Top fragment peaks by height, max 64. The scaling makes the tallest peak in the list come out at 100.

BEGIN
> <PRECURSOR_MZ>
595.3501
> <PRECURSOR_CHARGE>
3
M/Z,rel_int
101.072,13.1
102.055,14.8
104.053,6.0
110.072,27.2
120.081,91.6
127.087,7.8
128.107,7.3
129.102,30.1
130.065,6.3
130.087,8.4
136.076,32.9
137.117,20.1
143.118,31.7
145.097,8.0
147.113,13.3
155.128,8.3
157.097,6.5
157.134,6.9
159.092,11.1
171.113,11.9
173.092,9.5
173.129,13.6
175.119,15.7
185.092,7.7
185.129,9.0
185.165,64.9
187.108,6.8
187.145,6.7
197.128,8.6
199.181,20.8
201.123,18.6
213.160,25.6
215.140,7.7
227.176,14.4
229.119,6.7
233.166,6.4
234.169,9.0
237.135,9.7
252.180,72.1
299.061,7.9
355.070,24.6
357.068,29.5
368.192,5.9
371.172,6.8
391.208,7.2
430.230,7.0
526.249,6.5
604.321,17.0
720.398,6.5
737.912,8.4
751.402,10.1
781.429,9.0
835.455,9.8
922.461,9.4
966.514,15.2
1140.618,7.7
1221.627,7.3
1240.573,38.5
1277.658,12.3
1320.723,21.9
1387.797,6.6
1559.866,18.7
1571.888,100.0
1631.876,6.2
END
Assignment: VLPSWMLEK(+8)DLLVPK(+8) [0.99]
Formula: C72[13C]12H138N14[15N]4O21S
Theoretical neutral mass: 1783.0289 Da
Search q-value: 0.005
Source protein: Aprataxin and PNKP like factor (APLF, A0A8V0Z417)
Protein positions: 216-230
Order not shown by the fragments: V1-L2, W5-D10, L12-V13
Peak assignments: y13 = 1571.888 | y2 = 252.180 | a2 = 185.165 | b2 = 213.160 | b11 = 1320.723 | y1-H2O = 137.117 | b10²⁺ = 604.321 | imm(E) = 102.055 | imm(W) = 159.092 | y2-H2O = 234.169 | y12²⁺ = 737.912 | y1 = 155.128 | internal PSW = 371.172 | y11 = 1387.797 | imm(M) = 104.053

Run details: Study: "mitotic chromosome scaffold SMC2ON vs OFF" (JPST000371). Sampled organism(s): Gallus gallus. Sample conditions: material: mitotic chromosome scaffold; silac mix: SMC2 on versus SMC2 off. The sample was digested using trypsin. Acquisition instrument: LTQ Orbitrap Velos.